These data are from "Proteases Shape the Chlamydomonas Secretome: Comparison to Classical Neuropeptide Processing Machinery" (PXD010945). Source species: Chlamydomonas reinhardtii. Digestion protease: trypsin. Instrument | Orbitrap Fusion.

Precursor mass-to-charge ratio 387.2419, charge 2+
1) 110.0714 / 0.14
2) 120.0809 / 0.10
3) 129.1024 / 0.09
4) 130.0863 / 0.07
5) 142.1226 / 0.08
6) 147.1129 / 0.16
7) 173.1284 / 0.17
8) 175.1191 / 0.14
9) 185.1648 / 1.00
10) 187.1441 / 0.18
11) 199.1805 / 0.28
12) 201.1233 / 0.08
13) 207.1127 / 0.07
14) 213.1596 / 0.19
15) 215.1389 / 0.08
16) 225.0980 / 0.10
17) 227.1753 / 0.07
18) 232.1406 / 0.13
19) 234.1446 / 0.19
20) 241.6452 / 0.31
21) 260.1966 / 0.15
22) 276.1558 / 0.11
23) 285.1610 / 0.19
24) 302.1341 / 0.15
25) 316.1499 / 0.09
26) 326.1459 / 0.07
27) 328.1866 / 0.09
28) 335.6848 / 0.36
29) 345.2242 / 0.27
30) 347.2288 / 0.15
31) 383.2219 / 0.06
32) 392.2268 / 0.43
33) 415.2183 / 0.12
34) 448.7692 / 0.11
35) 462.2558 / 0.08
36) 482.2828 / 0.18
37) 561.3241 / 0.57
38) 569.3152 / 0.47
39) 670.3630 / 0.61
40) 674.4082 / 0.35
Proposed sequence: VLVDISK
P(correct): 90%
Alternatives: none in contention
Mods: none; Elemental formula: C35H64N8O11; Precursor mass error: -0.3 ppm; Share of listed intensity explained: 38%; Measured neutral mass: 772.469 Da
Peaks accounted for:
129.1024	y1-H2O
130.0863	y1-NH3
147.1129	y1
185.1648	a2
213.1596	b2
234.1446	y2
316.1499	int. DIS
328.1866	int. LVD
347.2288	y3
415.2183	int. VDIS
462.2558	y4
561.3241	y5
674.4082	y6